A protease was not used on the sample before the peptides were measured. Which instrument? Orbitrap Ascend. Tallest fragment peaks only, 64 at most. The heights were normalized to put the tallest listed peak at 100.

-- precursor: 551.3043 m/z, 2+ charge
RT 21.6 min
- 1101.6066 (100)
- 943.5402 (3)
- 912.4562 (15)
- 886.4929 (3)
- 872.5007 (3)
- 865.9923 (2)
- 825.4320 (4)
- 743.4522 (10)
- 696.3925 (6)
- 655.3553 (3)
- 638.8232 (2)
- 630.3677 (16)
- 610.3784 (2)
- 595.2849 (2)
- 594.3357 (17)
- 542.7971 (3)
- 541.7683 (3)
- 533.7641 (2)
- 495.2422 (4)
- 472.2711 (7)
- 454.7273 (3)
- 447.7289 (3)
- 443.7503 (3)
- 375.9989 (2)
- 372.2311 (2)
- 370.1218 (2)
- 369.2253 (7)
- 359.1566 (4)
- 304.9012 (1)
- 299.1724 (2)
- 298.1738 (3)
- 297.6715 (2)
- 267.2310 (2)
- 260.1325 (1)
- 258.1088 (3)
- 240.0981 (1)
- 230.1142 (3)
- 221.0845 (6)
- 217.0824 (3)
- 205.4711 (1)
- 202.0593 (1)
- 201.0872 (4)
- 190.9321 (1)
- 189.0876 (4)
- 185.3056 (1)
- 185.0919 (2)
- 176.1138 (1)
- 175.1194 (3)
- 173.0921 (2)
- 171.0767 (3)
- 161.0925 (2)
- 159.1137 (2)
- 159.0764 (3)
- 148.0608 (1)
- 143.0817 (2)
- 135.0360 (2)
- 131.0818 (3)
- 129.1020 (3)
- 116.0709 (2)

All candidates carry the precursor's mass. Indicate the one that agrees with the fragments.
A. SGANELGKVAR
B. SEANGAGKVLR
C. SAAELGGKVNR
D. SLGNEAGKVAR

C fits best. Counting the matched b and y ions gives 3 for A, 2 for B, 10 for C and 1 for D.

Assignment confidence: 0.99
Fragment ions: y(1)+ (175.1194), y(6)+ (630.3677), y(7)+ (743.4522), y(7)++ (372.2311), y(8)+ (872.5007), y(9)+ (943.5402), y(9)++ (472.2711), b(2)+ (159.0764), b(3)+ (230.1142), b(4)+ (359.1566), a(2)+ (131.0818), precursor-NH3++ (542.7971), precursor+ (1101.6066)